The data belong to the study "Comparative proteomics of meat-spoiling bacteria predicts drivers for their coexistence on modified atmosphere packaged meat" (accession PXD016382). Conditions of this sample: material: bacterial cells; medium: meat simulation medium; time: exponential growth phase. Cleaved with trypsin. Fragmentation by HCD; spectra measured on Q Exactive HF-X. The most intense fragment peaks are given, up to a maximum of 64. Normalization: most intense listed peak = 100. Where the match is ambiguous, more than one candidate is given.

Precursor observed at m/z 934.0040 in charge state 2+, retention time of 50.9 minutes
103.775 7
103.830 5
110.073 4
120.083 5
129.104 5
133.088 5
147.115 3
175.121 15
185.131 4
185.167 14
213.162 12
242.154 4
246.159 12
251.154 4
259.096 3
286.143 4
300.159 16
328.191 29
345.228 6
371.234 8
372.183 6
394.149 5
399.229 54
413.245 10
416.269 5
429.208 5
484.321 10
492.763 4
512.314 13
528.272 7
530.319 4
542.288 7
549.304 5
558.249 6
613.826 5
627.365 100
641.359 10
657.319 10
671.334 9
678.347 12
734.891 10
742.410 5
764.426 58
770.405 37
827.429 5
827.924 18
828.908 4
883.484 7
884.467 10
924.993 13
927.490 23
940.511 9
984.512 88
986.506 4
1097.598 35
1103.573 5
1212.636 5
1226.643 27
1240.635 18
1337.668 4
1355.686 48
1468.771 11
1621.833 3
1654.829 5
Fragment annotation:
175.121  y1 +R
246.159  y2 +A
345.228  y3 +V
416.269  y4 +A
627.365  y6 +PN
764.426  y7 +H
927.490  y8 +Y
984.512  y9 +G
492.763  y9++
1097.598  y10 +L
549.304  y10++
1226.643  y11 +E
613.826  y11++
1355.686  y12 +E
678.347  y12++
1468.771  y13 +I
734.891  y13++
1654.829  y15 +DA
827.924  y15++
884.467  y16++ +L
213.162  b2 +VL
328.191  b3 +D
399.229  b4 +A
512.314  b5 +I
641.359  b6 +E
770.405  b7 +E
883.484  b8 +L
940.511  b9 +G
1103.573  b10 +Y
1240.635  b11 +H
1621.833  b15
185.167  a2
371.234  a4
484.321  a5
742.410  a7
1212.636  a11
924.993  precursor-H2O++
185.131  internal AI
242.154  internal AVA
259.096  internal EE
300.159  internal LDA
372.183  internal IEE
413.245  internal LDAI
110.073  Imm-H
Best candidate: VLDAIEELGYHPNAVAR
Confidence: almost certain, 99%
Modifications: none; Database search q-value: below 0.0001; Measured neutral mass: 1865.993 Da; Residues the ladder does not order: P12-N13